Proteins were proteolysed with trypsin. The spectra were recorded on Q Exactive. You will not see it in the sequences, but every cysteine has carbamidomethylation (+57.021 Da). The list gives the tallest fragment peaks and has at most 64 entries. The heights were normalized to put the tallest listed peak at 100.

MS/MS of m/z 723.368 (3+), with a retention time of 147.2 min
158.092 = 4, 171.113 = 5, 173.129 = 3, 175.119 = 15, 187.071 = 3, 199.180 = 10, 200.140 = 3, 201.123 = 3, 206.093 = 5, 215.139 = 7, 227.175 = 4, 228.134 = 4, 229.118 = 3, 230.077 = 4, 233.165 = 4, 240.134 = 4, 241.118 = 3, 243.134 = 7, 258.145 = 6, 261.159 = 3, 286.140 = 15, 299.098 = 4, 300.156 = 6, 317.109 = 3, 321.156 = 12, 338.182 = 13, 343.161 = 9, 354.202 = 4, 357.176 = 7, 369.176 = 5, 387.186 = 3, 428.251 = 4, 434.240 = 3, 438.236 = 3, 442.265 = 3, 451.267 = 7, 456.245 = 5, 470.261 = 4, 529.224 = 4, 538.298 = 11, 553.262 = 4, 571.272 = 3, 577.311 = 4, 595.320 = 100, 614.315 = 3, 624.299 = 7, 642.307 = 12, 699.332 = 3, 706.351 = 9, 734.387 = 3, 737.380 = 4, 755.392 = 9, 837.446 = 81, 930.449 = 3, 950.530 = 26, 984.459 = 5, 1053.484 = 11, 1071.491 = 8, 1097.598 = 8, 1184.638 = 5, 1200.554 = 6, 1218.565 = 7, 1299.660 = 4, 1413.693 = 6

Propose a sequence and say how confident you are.
DGIGLDAINDSFLLEGSIYR
Reliability: very high, 99%

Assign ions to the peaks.
y1-NH3 (158.092), int. GI (171.113), int. SI-CO (173.129), y1 (175.119), int. DA (187.071), int. LL-CO (199.180), int. IN-CO (200.140), int. SI (201.123), int. LE-CO (215.139), int. LL (227.175), int. IN (228.134), int. LD (229.118), int. ND (230.077), int. FL-CO (233.165), int. LE (243.134), a3 (258.145), int. FL (261.159), b3 (286.140), int. NDS-H2O (299.098), int. LDA (300.156), int. NDS (317.109), y2-NH3 (321.156), y2 (338.182), b4 (343.161), int. GLDA (357.176), int. LEGS (387.186), a5 (428.251), y3-NH3 (434.240), b5-H2O (438.236), y3 (451.267), b5 (456.245), y4 (538.298), b6-H2O (553.262), b6 (571.272), y5-H2O (577.311), y5 (595.320), a7 (614.315), b7-H2O (624.299), b7 (642.307), y6-H2O (706.351), b8-H2O (737.380), b8 (755.392), y7 (837.446), y8 (950.530), b10 (984.459), b11-H2O (1053.484), b11 (1071.491), y9 (1097.598), y10 (1184.638), b12-H2O (1200.554), b12 (1218.565), y11 (1299.660), y12 (1413.693)

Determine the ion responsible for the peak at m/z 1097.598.
The m/z 1097.598 peak is y9, meaning the last 9 residues (FLLEGSIYR), charge 1+.

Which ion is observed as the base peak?
Peak at m/z 595.320, assigned y5: the last 5 residues (GSIYR), charge 1+.

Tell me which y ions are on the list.
y1, y2, y3, y4, y5, y7, y8, y9, y10, y11 and y12.